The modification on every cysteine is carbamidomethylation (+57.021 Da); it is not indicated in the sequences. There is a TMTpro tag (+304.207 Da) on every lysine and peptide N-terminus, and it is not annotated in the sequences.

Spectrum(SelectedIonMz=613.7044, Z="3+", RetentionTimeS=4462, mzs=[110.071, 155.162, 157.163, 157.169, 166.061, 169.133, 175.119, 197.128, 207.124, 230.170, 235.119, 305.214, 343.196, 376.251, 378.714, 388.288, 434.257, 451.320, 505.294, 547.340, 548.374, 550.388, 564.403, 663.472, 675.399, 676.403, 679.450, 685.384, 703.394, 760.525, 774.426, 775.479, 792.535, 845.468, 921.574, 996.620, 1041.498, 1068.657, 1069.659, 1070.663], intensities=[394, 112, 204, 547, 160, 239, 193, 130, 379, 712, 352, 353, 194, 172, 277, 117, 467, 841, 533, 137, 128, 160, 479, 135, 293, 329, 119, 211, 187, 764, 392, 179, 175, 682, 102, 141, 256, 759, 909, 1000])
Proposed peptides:
#1 AEPTAAPHPVLK: 0.99
Explained intensity: 39%
Bond coverage: 9 of 11
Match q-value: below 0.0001
Neutral mass: 1838.091 Da
Explained peaks:
110.071 → imm(H)
305.214 → intact tag
376.251 → b1
451.320 → y1
505.294 → b2
564.403 → y2
663.472 → y3
675.399 → a4
685.384 → b4-18
703.394 → b4
760.525 → y4
774.426 → b5
845.468 → b6

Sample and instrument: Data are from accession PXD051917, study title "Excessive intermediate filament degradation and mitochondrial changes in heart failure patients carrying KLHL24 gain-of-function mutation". This one is from Homo sapiens. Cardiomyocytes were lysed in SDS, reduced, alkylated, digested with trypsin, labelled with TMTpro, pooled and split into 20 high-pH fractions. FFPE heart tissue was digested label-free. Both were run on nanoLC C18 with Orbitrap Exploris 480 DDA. Protein cleavage by trypsin. These are HCD spectra acquired on Orbitrap Exploris 480.